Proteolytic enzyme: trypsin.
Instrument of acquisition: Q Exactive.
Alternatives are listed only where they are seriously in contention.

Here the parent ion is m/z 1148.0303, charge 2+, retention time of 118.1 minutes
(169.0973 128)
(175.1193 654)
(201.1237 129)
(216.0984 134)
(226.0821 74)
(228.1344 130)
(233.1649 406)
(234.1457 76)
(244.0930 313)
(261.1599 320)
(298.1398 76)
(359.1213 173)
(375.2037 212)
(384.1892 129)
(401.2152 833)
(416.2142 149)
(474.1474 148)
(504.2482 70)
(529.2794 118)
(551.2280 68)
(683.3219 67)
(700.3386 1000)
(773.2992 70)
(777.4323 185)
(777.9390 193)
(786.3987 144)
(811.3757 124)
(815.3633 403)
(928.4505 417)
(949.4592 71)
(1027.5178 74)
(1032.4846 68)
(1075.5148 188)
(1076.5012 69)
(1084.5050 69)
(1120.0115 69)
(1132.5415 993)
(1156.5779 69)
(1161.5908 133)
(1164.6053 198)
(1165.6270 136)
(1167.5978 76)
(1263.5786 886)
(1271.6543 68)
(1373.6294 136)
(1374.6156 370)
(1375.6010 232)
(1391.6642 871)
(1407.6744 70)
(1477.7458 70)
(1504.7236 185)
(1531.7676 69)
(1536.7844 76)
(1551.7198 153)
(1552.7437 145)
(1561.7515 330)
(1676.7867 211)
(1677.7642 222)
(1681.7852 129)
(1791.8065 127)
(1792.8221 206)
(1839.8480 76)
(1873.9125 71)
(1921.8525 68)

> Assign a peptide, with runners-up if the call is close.
FLNEDDGLQMAFLDGNQPDR
Probability correct: 99%
Other candidates: none close

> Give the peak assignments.
175.1193 y1
1132.5415 y10
1263.5786 y11
1391.6642 y12
1504.7236 y13
1561.7515 y14
1676.7867 y15
1791.8065 y16
261.1599 b2
375.2037 b3
504.2482 b4
1373.6294 y12-18
1374.6156 y12-17
773.2992 b7-18
233.1649 a2
216.0984 NE-28 internal
226.0821 NE-18 internal
228.1344 LN internal
244.0930 NE internal
359.1213 NED internal
474.1474 NEDD internal
1792.8221 y16 isotope

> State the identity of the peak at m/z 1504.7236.
m/z 1504.7236 is labelled y13, which refers to the last 13 residues (LQMAFLDGNQPDR), charge 1+.

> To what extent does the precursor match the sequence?
We calculate m/z 1148.0210, so the error is +8.1 ppm.

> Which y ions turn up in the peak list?
y1, y10, y11, y12, y13, y14, y15 and y16.

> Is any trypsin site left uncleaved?
Zero.